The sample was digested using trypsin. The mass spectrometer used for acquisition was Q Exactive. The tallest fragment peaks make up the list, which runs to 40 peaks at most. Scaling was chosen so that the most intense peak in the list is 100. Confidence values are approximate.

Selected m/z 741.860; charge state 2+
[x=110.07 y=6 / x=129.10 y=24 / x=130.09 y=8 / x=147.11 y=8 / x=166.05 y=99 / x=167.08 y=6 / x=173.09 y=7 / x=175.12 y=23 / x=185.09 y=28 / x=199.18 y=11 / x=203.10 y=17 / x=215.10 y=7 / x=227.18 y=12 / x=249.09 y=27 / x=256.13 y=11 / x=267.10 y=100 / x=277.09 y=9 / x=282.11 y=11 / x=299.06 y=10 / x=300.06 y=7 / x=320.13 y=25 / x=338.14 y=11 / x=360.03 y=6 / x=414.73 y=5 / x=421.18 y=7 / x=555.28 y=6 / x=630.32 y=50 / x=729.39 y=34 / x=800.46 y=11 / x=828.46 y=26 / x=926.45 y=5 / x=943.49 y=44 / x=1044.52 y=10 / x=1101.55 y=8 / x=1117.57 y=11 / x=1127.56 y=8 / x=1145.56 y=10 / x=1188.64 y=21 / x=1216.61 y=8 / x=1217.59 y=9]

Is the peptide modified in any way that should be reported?
Yes, the peptide is modified: oxidation on M14.

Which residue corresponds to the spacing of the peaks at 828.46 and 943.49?
Observed difference: 115.03. Matching residue: aspartate (D). Residue mass: 115.03.

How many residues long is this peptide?
Residue count: 14.

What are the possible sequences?
RLSGTDVVDTTATM(ox) (prob. 99%)

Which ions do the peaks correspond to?
| m/z | ion |
|---|---|
| 166.05 | y1 |
| 267.10 | y2 |
| 338.14 | y3 |
| 630.32 | b6 |
| 729.39 | b7 |
| 828.46 | b8 |
| 414.73 | b8^2 |
| 943.49 | b9 |
| 203.10 | y2-CH4SO |
| 249.09 | y2-H2O |
| 320.13 | y3-H2O |
| 421.18 | y4-H2O |
| 926.45 | b9-NH3 |
| 173.09 | internal TA |
| 215.10 | internal DV |

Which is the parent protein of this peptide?
Large ribosomal subunit protein bL35 (rpmI, A0A0K2G751), residues 42 to 55.

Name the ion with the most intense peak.
The ion y2 accounts for m/z 267.10: the last 2 residues (TM), charge 1+.

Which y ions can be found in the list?
y1, y2 and y3.

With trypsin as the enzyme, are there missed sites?
1, located after R1.